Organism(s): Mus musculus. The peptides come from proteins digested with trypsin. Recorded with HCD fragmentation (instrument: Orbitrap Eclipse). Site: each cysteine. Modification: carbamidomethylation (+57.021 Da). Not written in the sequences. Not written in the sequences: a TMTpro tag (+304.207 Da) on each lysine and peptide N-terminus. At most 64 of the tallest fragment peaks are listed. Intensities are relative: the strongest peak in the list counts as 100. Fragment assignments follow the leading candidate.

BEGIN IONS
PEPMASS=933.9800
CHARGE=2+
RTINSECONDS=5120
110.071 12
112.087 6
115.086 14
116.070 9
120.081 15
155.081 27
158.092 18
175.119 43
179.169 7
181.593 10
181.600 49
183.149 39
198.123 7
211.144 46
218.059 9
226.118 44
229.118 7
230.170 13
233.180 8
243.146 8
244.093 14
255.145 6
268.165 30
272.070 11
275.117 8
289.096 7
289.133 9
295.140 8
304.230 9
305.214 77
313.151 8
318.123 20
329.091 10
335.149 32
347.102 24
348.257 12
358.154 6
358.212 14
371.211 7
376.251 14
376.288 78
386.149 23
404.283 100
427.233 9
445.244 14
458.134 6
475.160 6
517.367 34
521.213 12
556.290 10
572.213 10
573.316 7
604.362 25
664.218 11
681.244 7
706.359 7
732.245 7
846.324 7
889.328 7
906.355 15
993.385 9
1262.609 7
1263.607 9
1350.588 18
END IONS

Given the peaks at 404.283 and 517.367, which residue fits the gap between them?
Gap of 113.084 observed, consistent with residue mass 113.084 for leucine or isoleucine (L/I).

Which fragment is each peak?
175.119 -> y1 +R; 335.149 -> y2 +C; 521.213 -> y4 +GE; 681.244 -> y5 +C; 906.355 -> y7 +PQ; 993.385 -> y8 +S; 1350.588 -> y11 +PLF; 404.283 -> b1 +V; 517.367 -> b2 +I; 158.092 -> y1-NH3; 318.123 -> y2-NH3; 664.218 -> y5-NH3; 889.328 -> y7-NH3; 376.288 -> a1; 295.140 -> int. SPQ-H2O; 313.151 -> int. SPQ; 329.091 -> int. CGE-H2O; 347.102 -> int. CGE; 358.212 -> int. PLF; 386.149 -> int. PQC; 445.244 -> int. PLFS; 475.160 -> int. QCGE; 572.213 -> int. PQCGE; 732.245 -> int. PQCGEC; 112.087 -> imm(R-NH3); 120.081 -> imm(F); 305.214 -> intact tag

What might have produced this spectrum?
VIPLFSPQCGECR
Match probability: 0.99